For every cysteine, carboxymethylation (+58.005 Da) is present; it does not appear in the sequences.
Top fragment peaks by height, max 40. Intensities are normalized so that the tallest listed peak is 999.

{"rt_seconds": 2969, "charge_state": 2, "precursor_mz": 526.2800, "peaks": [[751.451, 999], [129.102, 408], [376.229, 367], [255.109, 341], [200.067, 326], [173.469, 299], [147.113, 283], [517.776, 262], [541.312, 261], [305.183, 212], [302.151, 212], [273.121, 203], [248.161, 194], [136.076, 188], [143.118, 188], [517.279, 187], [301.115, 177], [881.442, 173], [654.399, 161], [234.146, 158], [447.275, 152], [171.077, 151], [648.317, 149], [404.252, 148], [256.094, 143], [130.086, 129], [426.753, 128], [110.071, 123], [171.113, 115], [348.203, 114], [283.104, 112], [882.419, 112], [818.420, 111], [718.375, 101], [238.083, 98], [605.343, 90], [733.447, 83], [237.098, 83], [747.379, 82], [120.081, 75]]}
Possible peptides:
1. (+27.99)-GNTPLHVASK | high, 90%
Theoretical neutral mass: 1050.5458 Da
Precursor mass error: -0.3 ppm
Share of listed intensity explained: 68%
Cleavages seen: 8 of 9
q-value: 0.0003
Protein match: ARF GTPase-activating protein GIT2 (GIT2, Q14161)
Location: 167-176
Precursor neutral mass: 1050.545 Da
Explained peaks:
ion	m/z
imm. H	110.071
y1-H2O	129.102
y1-NH3	130.086
int VA-CO	143.118
y1	147.113
int VA	171.113
b2	200.067
y2	234.146
a3	273.121
b3-H2O	283.104
b3	301.115
y3	305.183
int PLH	348.203
y7^2	376.229
y4	404.252
y8^2	426.753
int PLHV	447.275
prec-H2O^2	517.279
y5	541.312
int PLHVAS	605.343
b6	648.317
y6	654.399
b7	747.379
y7	751.451
b8	818.420

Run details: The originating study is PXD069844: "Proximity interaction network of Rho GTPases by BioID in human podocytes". Sampled organism(s): Homo sapiens. Sample conditions: material: immortalized podocytes, streptavidin pulldown; treatment: BioID bait Rac1; genotype: nucleotide-free mutant. Digest: trypsin. These spectra were measured on Orbitrap Fusion.